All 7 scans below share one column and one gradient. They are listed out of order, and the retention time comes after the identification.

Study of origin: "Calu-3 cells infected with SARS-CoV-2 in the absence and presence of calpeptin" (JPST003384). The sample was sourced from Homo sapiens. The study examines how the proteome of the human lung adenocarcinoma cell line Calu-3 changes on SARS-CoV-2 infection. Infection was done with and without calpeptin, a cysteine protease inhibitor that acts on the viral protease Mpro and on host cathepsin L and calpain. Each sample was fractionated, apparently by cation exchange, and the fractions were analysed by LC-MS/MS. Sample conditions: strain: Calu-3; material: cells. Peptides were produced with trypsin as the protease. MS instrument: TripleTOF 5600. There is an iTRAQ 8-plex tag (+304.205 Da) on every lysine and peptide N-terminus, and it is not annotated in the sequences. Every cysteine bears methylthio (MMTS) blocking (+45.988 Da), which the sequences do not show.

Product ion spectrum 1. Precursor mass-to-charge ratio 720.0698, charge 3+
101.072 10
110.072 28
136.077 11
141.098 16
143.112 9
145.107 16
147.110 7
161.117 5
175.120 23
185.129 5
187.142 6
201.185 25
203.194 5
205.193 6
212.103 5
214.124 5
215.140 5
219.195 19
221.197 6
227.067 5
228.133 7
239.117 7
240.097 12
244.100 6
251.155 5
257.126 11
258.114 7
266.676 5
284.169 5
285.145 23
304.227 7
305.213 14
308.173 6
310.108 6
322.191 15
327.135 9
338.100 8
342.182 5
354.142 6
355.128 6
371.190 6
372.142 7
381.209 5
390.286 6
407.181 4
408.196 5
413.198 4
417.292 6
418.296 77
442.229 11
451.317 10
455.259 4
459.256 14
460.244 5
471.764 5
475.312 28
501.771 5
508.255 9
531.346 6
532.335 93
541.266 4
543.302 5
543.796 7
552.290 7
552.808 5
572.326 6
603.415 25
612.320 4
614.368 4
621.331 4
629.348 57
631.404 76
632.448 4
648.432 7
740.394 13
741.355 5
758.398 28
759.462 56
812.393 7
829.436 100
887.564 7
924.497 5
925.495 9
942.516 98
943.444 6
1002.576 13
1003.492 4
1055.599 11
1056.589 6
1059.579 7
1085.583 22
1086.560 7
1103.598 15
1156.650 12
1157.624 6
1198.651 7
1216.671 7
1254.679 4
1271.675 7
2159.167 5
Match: IGGVQQDTILAEGLHFR [99%]
Fragment ions:
101.072,immonium Q
110.072,immonium H
175.120,y1
185.129,int. LA
215.140,int. TI
228.133,int. VQ
257.126,int. QQ
305.213,intact tag
308.173,int. GLH
322.191,y2
371.190,y6-NH3++
418.296,b1
471.764,y8++
475.312,b2
532.335,b3
572.326,y4
603.415,a4
612.320,y5-NH3
629.348,y5
631.404,b4
740.394,y6-H2O
741.355,y6-NH3
758.398,y6
759.462,b5
812.393,y7-NH3
829.436,y7
924.497,y8-H2O
925.495,y8-NH3
942.516,y8
1055.599,y9
1085.583,b8-H2O
1086.560,b8-NH3
1103.598,b8
1156.650,y10
1198.651,b9-H2O
1216.671,b9
1271.675,y11
Elution time: 54.4 minutes

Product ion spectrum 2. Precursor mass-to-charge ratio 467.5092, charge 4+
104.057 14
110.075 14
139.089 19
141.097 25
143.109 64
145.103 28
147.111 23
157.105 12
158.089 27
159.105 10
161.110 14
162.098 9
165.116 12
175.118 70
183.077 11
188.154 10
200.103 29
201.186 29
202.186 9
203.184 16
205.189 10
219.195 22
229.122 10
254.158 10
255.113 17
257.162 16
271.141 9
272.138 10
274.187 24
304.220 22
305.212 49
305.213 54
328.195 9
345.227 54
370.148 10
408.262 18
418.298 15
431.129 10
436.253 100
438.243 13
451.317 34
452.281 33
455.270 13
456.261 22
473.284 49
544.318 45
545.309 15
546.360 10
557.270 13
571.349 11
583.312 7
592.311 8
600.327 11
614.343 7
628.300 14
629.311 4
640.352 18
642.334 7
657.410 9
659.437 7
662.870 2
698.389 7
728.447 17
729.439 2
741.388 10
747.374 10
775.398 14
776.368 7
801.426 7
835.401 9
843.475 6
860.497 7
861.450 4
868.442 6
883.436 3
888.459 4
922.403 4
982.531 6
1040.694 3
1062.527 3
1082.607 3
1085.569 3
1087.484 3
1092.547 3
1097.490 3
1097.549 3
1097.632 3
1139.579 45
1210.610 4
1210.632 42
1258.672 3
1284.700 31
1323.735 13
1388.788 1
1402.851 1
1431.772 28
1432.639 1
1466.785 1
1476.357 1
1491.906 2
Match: MFGIDRDAIAQAVR [99%]
Fragment ions:
175.118,y1
257.162,y2-NH3
271.141,int. AQA
274.187,y2
305.212,intact tag
328.195,y3-NH3
345.227,y3
408.262,a1
436.253,b1
455.270,y4-H2O
456.261,y4-NH3
473.284,y4
544.318,y5
583.312,b2
614.343,y11++
640.352,b3
657.410,y6
728.447,y7
843.475,y8
868.442,b5
982.531,y9-NH3
1097.549,y10-NH3
1139.579,b7
1210.610,b8
1210.632,y11-NH3
1284.700,y12
1431.772,y13
Elution time: 50.3 minutes

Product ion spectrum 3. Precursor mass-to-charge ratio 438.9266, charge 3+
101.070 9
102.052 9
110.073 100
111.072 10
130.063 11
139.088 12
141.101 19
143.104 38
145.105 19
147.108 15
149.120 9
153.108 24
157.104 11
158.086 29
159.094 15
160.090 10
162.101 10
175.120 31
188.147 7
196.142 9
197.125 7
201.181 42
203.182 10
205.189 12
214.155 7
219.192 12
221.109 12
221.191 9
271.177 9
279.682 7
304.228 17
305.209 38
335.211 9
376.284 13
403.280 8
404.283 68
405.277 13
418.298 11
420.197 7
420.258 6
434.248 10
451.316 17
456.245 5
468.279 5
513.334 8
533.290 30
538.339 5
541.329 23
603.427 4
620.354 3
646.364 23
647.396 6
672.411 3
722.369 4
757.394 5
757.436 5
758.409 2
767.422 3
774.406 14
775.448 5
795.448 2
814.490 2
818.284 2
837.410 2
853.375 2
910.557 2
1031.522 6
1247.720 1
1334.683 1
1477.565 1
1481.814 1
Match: VHQILNMR [98%]
Fragment ions:
101.070,immonium Q
110.073,immonium H
175.120,y1
271.177,b2++
376.284,a1
404.283,b1
420.197,y3
456.245,y7++
533.290,y4
646.364,y5
757.394,y6-NH3
Elution time: 39.6 minutes

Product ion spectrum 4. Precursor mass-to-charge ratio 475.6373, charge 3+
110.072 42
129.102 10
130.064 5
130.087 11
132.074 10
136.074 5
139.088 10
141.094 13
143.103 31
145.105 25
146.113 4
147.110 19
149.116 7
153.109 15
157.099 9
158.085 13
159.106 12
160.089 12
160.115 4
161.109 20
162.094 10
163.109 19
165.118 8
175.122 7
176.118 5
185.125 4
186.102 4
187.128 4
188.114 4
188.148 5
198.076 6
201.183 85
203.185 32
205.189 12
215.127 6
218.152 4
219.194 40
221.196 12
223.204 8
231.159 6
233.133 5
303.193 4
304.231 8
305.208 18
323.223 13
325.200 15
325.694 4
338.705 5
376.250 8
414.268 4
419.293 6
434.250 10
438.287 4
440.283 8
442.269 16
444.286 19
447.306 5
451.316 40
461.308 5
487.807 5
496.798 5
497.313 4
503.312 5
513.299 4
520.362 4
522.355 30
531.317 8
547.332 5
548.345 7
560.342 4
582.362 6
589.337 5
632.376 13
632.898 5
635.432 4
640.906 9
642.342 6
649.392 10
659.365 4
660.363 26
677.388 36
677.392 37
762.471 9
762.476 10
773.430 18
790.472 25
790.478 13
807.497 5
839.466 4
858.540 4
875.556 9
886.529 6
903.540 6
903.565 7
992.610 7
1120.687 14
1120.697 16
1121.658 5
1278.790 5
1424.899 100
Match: RSELIAK [99%]
Fragment ions:
231.159,b1++
451.316,y1
461.308,b1
487.807,b6++
522.355,y2
531.317,b2-NH3
548.345,b2
635.432,y3
649.392,a3
659.365,b3-H2O
660.363,b3-NH3
677.388,b3
762.476,a4
773.430,b4-NH3
790.472,b4
875.556,a5
886.529,b5-NH3
903.565,b5
1424.899,precursor
Elution time: 30.5 minutes

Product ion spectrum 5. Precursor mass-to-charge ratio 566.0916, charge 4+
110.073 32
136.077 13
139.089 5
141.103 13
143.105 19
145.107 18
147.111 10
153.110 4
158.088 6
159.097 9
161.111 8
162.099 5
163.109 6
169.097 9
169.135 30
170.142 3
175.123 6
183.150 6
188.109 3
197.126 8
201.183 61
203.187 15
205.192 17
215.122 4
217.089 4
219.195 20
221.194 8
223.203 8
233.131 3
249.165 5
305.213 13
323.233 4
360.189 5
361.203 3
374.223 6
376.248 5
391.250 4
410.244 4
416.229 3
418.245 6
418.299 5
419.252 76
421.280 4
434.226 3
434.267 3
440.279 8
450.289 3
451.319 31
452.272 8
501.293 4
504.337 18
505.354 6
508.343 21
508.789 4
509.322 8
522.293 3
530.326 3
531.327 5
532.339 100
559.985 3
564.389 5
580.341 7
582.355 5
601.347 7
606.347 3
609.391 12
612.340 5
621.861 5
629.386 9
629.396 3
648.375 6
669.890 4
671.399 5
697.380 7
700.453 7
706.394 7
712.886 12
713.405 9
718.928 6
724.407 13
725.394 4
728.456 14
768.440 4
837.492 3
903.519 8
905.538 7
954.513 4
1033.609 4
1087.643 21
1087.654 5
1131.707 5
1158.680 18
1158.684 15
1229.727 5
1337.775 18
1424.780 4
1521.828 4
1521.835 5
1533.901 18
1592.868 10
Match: NLPVPVYLRPLDEK [99%]
Fragment ions:
136.077,immonium Y
305.213,intact tag
419.252,b1
451.319,y1
504.337,a2
532.339,b2
629.396,b3
718.928,y9++
728.456,b4
905.538,y5
1087.643,b7
1337.775,y8
1533.901,y10
Elution time: 52.1 minutes

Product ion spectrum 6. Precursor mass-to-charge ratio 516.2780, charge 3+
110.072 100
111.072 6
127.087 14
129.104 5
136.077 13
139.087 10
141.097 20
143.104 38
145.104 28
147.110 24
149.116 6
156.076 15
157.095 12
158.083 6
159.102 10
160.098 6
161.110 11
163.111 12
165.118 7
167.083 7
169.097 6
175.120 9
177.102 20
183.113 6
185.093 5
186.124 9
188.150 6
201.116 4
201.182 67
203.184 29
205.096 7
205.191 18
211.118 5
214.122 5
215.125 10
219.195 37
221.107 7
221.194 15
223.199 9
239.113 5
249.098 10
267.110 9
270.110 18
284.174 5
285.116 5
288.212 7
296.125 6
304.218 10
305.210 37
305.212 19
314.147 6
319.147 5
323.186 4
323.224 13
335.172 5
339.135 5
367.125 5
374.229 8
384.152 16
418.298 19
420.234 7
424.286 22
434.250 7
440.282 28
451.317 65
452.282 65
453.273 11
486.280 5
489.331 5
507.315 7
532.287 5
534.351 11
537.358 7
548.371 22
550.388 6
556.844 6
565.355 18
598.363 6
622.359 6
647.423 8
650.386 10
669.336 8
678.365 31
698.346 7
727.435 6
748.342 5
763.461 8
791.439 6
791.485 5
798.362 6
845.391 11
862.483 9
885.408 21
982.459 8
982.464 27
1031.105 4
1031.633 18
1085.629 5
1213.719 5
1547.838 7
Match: FLPSELRDEH [99%]
Fragment ions:
110.072,immonium H
156.076,y1
267.110,y2-H2O
270.110,y4-NH3++
285.116,y2
305.212,intact tag
335.172,y5++
424.286,a1
452.282,b1
565.355,b2
669.336,y5
698.346,int. PSELRD
798.362,y6
885.408,y7
982.459,y8
Elution time: 43.2 minutes

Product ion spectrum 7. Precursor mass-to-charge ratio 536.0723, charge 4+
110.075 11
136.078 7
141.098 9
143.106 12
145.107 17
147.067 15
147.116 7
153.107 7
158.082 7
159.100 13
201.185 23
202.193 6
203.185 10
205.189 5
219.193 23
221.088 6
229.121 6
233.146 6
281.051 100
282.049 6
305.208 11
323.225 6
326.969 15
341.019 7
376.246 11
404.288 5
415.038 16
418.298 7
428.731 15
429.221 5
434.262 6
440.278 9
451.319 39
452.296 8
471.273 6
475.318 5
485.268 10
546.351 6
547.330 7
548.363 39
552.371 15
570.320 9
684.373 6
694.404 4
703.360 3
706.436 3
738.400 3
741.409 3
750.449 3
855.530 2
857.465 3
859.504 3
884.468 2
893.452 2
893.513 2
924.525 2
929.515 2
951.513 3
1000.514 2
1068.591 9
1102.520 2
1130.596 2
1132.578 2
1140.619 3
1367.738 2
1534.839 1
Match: AVHEDIVAVELLPK [99%]
Fragment ions:
376.246,b1
428.731,b5++
451.319,y1
452.296,y5++
475.318,b2
485.268,b6++
548.363,y2
570.320,b8++
684.373,b10++
741.409,b4
951.513,b6-H2O
1068.591,b7
1367.738,b10
Elution time: 50.7 minutes